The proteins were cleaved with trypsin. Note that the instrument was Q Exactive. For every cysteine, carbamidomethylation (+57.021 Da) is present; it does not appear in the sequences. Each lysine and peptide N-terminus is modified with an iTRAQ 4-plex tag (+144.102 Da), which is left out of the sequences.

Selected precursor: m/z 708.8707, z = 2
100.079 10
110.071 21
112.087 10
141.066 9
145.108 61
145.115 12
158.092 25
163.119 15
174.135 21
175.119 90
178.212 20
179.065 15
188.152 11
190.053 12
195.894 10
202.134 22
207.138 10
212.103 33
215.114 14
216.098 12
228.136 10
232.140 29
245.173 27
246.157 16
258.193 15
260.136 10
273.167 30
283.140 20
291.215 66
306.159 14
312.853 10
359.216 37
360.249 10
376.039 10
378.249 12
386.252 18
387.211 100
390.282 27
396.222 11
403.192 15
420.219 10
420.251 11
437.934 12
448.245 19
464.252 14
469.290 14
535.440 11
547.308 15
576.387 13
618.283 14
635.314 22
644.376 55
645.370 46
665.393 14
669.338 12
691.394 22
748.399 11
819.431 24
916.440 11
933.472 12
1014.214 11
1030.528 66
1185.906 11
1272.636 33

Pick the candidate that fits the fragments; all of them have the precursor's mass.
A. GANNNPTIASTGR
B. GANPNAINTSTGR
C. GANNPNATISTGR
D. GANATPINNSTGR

B, namely GANPNAINTSTGR.

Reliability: secure
Peak annotations:
112.087 R-NH3 immonium
145.108 tag ion
158.092 y1-NH3
174.135 a1
175.119 y1
202.134 b1
212.103 int. NP
215.114 y2-NH3
216.098 int. NT
228.136 int. IN
232.140 y2
245.173 a2
273.167 b2
283.140 int. ANP
359.216 a3
387.211 b3
396.222 int. PNAI
403.192 y4-NH3
420.219 y4
618.283 y6-NH3
635.314 y6
669.338 b6
748.399 y7
819.431 y8
916.440 y9-NH3
933.472 y9
1030.528 y10